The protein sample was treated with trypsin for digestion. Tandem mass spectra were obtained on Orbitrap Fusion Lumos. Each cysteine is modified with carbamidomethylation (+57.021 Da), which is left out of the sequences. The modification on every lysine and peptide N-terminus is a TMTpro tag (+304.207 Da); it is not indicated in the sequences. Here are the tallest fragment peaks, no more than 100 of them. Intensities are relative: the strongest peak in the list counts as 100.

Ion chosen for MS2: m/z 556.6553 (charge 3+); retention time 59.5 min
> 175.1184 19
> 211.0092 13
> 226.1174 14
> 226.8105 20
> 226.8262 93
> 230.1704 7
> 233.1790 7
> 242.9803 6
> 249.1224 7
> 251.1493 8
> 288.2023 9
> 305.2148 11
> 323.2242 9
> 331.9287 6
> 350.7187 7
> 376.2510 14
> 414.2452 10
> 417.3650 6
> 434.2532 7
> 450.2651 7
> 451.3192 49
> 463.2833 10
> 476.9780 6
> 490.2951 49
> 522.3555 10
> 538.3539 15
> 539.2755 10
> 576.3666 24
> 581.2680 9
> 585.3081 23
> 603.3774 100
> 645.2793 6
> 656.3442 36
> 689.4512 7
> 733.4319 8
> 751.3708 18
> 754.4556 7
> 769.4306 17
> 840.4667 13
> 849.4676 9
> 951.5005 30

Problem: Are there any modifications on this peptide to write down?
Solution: No, there is none to report.

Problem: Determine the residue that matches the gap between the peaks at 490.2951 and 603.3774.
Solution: Subtraction gives 113.0823, which matches the residue mass of leucine or isoleucine (L/I) (113.0841).

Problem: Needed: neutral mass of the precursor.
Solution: The neutral mass is 1666.944 Da, from (m/z − 1.00728) × 3.

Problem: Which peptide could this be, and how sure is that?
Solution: ANLPQALAGNPAAR
Posterior probability: 0.99

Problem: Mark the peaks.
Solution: 175.1184: y1 | 226.1174: int PQ | 305.2148: tag ion | 376.2510: b1 | 414.2452: y4 | 490.2951: b2 | 585.3081: y6 | 603.3774: b3 | 656.3442: y7 | 769.4306: y8 | 840.4667: y9 | 951.5005: y10-NH3

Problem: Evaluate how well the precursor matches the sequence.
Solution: Theoretical m/z = 556.6553, thus error = +0.1 ppm.

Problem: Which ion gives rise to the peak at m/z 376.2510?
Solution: At m/z 376.2510 the ion is b1, which denotes the first residue (A), charge 1+.

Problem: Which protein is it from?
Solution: DUF333 domain-containing protein (Bd3473, Q6MHR7), residues 67 to 80.